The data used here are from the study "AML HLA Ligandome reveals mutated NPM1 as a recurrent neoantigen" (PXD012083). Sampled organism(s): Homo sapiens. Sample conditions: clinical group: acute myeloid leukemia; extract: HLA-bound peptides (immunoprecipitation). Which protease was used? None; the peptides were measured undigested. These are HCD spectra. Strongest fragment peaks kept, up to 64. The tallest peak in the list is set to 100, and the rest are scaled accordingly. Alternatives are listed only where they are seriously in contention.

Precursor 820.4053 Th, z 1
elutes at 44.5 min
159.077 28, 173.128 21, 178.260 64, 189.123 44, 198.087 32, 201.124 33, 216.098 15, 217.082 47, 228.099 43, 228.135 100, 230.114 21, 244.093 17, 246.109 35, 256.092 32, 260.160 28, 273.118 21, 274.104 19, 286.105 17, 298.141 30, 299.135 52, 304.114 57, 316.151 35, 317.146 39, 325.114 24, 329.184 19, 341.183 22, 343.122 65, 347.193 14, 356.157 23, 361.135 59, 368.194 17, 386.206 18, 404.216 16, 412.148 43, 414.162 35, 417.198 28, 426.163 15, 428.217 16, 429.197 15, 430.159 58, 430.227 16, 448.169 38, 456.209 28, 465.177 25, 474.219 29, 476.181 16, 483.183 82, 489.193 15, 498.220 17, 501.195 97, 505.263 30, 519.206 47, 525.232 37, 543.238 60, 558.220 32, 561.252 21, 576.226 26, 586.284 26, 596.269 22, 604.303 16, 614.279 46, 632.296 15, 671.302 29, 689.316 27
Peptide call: ISDTGSAGL
Posterior probability: 99%
Mods: none
Chemical formula: C33H57N9O15
Theoretical neutral mass: 819.3974 Da
Precursor error: +0.7 ppm
Share of listed intensity explained: 43%
From protein: Protein disulfide-isomerase A3 (PDIA3, P30101)
Position in protein: 39-47
Measured neutral mass: 819.398 Da
Order taken from the database: I1-S2
Fragment assignments:
159.077 28 <?>, 173.128 21 <a_2>, 178.260 64 <?>, 189.123 44 <y_2>, 198.087 32 <GSA-H2O internal>, 201.124 33 <b_2>, 216.098 15 <GSA internal>, 217.082 47 <?>, 228.099 43 <TGS-H2O internal>, 228.135 100 <?>, 230.114 21 <?>, 244.093 17 <?>, 246.109 35 <TGS internal>, 256.092 32 <DTG-H2O internal>, 260.160 28 <y_3>, 273.118 21 <GSAG internal>, 274.104 19 <DTG internal>, 286.105 17 <SDT-H2O internal>, 298.141 30 <?>, 299.135 52 <?>, 304.114 57 <SDT internal>, 316.151 35 <b_3>, 317.146 39 <TGSA internal>, 325.114 24 <?>, 329.184 19 <y_4-H2O>, 341.183 22 <?>, 343.122 65 <?>, 347.193 14 <y_4>, 356.157 23 <?>, 361.135 59 <SDTG internal>, 368.194 17 <?>, 386.206 18 <y_5-H2O>, 404.216 16 <y_5>, 412.148 43 <?>, 414.162 35 <?>, 417.198 28 <b_4>, 426.163 15 <?>, 428.217 16 <?>, 429.197 15 <?>, 430.159 58 <?>, 430.227 16 <?>, 448.169 38 <?>, 456.209 28 <b_5-H2O>, 465.177 25 <?>, 474.219 29 <b_5>, 476.181 16 <?>, 483.183 82 <?>, 489.193 15 <?>, 498.220 17 <?>, 501.195 97 <?>, 505.263 30 <y_6>, 519.206 47 <?>, 525.232 37 <?>, 543.238 60 <b_6-H2O>, 558.220 32 <?>, 561.252 21 <b_6>, 576.226 26 <?>, 586.284 26 <?>, 596.269 22 <?>, 604.303 16 <?>, 614.279 46 <b_7-H2O>, 632.296 15 <b_7>, 671.302 29 <b_8-H2O>, 689.316 27 <b_8>